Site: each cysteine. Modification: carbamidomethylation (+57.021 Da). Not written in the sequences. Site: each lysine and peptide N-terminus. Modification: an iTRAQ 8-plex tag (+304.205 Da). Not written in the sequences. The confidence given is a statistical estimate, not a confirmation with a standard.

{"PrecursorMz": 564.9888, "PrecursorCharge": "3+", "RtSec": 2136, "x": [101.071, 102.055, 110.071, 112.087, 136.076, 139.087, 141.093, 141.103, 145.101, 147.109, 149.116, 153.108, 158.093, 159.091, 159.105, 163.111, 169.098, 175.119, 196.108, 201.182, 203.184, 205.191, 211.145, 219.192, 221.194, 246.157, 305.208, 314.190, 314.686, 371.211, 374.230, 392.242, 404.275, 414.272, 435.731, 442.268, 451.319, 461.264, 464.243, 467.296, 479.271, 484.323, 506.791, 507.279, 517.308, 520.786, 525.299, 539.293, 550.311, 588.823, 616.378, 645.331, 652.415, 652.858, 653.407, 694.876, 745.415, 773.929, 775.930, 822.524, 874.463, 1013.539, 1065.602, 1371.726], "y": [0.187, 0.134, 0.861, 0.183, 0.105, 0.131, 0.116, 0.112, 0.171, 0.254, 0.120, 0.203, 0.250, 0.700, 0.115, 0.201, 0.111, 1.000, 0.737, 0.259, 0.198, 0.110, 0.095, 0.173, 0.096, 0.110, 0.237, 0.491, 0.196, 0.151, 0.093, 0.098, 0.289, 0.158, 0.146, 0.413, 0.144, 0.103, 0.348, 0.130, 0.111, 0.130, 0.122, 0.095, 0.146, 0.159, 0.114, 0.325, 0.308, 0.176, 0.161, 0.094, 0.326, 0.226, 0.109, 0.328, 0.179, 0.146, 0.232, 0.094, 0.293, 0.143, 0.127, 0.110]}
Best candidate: SSALREEVQTLR (confidence 99%)
Modifications: only the fixed ones; Elemental formula: C64[13C]7H125N22[15N]O24; Monoisotopic mass: 1691.9473 Da; Mass error: -1.6 ppm; Share of listed intensity explained: 32%; Bonds covered: 9 of 11; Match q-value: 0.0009; Organism: Capra hircus; Measured neutral mass: 1691.945 Da; Order not shown by the fragments: L4-R5, T10-L11
Fragment ions:
y1+	175.119
y4+	517.308
y5+	616.378
y6+	745.415
y7+	874.463
b1+	392.242
b2+	479.271
b3+	550.311
b7++	539.293
b8++	588.823
b9++	652.858
y1-NH3+	158.093
y8-NH3+	1013.539
y8-NH3++	507.279
b2-H2O+	461.264
b10-NH3++	694.876
Q immonium	101.071
E immonium	102.055
R-NH3 immonium	112.087

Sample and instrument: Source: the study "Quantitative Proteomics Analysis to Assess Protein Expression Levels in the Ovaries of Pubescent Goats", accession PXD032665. The sample was sourced from Capra hircus. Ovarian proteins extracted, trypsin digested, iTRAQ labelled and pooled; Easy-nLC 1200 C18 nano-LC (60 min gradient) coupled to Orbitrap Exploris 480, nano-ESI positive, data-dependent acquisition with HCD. The sample: strain: Anhui white goat; material: ovary; itraq mix: prepubertal and pubertal ovaries. The digest was prepared with trypsin.